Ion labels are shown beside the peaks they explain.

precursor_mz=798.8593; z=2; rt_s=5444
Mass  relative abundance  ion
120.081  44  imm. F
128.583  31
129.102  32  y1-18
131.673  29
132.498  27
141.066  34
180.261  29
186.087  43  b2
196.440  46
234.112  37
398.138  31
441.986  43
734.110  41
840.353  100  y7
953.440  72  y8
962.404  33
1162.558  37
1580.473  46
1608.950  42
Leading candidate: ANANC(+57.02)LLMNFGDEK
P(correct): 0.60
Precursor neutral mass: 1595.704 Da

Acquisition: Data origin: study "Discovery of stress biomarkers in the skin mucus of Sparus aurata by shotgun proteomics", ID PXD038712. Derived from Sparus aurata. Experimental condition: material: skin mucus; treatment: hypoxia. Proteins were digested with trypsin. The instrument used was Q Exactive.